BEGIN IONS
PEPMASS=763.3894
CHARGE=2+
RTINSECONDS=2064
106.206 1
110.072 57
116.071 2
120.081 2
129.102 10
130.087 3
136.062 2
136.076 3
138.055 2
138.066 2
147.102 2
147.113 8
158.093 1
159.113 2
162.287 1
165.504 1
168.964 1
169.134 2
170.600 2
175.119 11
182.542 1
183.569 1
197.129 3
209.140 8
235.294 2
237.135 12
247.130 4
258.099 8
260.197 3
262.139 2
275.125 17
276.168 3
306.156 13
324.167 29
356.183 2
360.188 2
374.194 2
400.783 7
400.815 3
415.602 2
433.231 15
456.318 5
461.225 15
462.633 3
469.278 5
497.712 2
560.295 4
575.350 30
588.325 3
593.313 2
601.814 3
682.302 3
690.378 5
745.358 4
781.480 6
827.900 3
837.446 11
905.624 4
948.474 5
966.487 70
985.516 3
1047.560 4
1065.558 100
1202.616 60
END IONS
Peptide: SVHHVEFDVVTTR (confident)
Mods: none
Chemical formula: C67H104N20O21
Share of listed intensity explained: 79%
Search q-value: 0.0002
Peak annotations: 175.119 = y1+ +R | 276.168 = y2+ +T | 575.350 = y5+ +VVT | 690.378 = y6+ +D | 837.446 = y7+ +F | 966.487 = y8+ +E | 1065.558 = y9+ +V | 1202.616 = y10+ +H | 601.814 = y10++ | 324.167 = b3+ +SVH | 461.225 = b4+ +H | 560.295 = b5+ +V | 158.093 = y1-NH3+ | 360.188 = y3-NH3+ | 948.474 = y8-H2O+ | 306.156 = b3-H2O+ | 159.113 = a2+ | 433.231 = a4+ | 209.140 = VH-CO internal | 237.135 = VH internal | 247.130 = HH-CO internal | 275.125 = HH internal | 374.194 = VHH internal | 110.072 = imm. H | 120.081 = imm. F

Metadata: Taxonomy: Schistosoma mansoni. The sample: material: esophageal fragment; time: adult, 45 days after mouse infection. The proteins were cleaved with trypsin.